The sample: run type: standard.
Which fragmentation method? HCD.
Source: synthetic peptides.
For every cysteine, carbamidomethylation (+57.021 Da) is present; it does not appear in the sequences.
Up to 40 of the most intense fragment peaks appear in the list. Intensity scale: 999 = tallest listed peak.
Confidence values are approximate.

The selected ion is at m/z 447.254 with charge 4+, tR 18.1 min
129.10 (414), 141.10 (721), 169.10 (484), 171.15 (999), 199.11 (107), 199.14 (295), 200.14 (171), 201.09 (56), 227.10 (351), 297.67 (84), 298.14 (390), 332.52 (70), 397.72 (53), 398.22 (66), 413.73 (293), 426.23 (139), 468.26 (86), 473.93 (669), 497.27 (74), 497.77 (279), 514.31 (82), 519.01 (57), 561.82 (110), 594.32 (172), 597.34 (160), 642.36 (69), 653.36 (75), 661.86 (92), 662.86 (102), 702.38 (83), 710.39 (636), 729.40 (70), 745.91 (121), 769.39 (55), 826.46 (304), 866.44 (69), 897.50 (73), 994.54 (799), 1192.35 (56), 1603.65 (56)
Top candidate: VVPAPEAKPAPSQNRPK, probability 0.99
Calculated monoisotopic mass: 1784.9897 Da
Intensity explained: 91%
Stretches of unproven order: N14-K17
Peak annotations:
129.10 414 y1-H2O
141.10 721 int PA-CO
169.10 484 int PA
171.15 999 a2
199.11 107 int PE-CO
199.14 295 b2
200.14 171 int AK
201.09 56 int EA
227.10 351 int PE
297.67 84 n/a
298.14 390 int APE
332.52 70 n/a
397.72 53 y15^4
398.22 66 n/a
413.73 293 y7^2
426.23 139 int PEAK
468.26 86 n/a
473.93 669 y13^3
497.27 74 n/a
497.77 279 y9^2
514.31 82 y4
519.01 57 n/a
561.82 110 y10^2
594.32 172 int PAPEAK
597.34 160 y11^2
642.36 69 y5
653.36 75 y12-NH3^2
661.86 92 y12^2
662.86 102 n/a
702.38 83 n/a
710.39 636 y13^2
729.40 70 y6
745.91 121 y14^2
769.39 55 n/a
826.46 304 y7
866.44 69 n/a
897.50 73 y8
994.54 799 y9
1192.35 56 n/a
1603.65 56 n/a